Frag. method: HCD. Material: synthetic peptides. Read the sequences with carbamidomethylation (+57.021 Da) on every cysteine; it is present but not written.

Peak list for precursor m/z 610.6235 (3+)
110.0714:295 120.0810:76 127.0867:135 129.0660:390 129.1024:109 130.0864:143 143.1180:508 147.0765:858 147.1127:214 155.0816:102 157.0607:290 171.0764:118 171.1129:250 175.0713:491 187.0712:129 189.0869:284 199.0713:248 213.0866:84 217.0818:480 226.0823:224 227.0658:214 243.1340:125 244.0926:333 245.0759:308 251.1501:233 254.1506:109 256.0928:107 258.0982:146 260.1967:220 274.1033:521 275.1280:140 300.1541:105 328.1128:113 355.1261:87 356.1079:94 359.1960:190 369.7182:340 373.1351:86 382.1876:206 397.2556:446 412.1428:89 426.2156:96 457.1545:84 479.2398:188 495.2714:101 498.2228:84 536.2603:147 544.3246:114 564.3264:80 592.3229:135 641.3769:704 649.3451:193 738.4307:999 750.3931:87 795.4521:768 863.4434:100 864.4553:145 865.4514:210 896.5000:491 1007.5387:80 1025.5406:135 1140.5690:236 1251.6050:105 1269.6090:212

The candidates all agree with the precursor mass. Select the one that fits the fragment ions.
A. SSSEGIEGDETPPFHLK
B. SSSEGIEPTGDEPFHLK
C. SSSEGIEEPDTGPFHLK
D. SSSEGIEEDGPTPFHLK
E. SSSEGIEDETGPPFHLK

E. Matched b and y ions by option: 10 for A, 8 for B, 8 for C, 9 for D and 13 for E.

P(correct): 99%
What each peak is: 147.1127: y1; 260.1967: y2; 397.2556: y3; 544.3246: y4; 641.3769: y5; 738.4307: y6; 369.7182: y6²⁺; 795.4521: y7; 896.5000: y8; 1025.5406: y9; 1140.5690: y10; 1269.6090: y11; 175.0713: b2; 129.1024: y1-H2O; 130.0864: y1-NH3; 1007.5387: y9-H2O; 1251.6050: y11-H2O; 157.0607: b2-H2O; 244.0926: b3-H2O; 373.1351: b4-H2O; 147.0765: a2; 127.0867: int(GP-CO); 143.1180: int(GI-CO); 155.0816: int(GP); 171.1129: int(GI); 187.0712: int(EG); 189.0869: int(SE-CO); 199.0713: int(SE-H2O); 217.0818: int(SE); 227.0658: int(ED-H2O); 243.1340: int(IE); 245.0759: int(ED); 251.1501: int(HL); 256.0928: int(SEG-H2O); 274.1033: int(SEG); 300.1541: int(EGI); 382.1876: int(PFH); 479.2398: int(PPFH); 495.2714: int(PFHL); 592.3229: int(PPFHL); 110.0714: Imm-H; 120.0810: Imm-F